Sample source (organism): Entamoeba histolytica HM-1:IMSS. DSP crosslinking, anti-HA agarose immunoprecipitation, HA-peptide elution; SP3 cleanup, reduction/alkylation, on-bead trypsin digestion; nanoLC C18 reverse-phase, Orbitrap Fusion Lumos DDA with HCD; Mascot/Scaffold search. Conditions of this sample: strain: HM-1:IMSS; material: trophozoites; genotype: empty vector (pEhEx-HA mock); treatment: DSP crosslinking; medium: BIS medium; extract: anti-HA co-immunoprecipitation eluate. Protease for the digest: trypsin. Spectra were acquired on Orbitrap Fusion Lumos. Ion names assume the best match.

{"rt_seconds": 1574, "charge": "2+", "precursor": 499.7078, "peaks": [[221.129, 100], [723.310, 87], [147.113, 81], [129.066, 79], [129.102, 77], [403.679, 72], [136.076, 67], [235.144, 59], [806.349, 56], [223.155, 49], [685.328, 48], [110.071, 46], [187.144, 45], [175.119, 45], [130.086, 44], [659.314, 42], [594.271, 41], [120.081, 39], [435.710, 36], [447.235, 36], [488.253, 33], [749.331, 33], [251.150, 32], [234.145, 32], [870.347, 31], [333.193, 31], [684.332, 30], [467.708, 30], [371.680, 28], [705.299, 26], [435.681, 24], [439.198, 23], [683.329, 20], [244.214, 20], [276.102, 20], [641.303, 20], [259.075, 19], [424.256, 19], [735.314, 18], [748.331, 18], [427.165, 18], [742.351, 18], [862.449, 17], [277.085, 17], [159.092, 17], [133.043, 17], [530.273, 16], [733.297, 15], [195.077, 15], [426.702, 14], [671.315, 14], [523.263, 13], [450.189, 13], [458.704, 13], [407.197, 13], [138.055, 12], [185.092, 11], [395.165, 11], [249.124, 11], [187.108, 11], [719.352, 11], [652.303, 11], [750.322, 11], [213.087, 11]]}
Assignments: 147.113 [y1]; 333.193 [y2]; 447.235 [y3]; 594.271 [y4]; 723.310 [y5]; 870.347 [y6]; 435.681 [y6++]; 129.066 [b2]; 276.102 [b3]; 129.102 [y1-H2O]; 130.086 [y1-NH3]; 530.273 [y4-CH4SO]; 659.314 [y5-CH4SO]; 705.299 [y5-H2O]; 806.349 [y6-CH4SO]; 403.679 [y6-CH4SO++]; 427.165 [y6-NH3++]; 467.708 [parent-CH4SO++]; 159.092 [immonium W]
Peptide call: GAM(ox)EM(ox)NWK, secure, 99%
PTMs: oxidation on M3 and oxidation on M5 | Calculated mass: 997.3997 Da | Precursor error: +1.3 ppm | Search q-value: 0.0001 | From protein: Vacuolar sorting protein VPS4, putative (EHI_118900, C4LYN8) | Location: 365-372 | Species: Entamoeba histolytica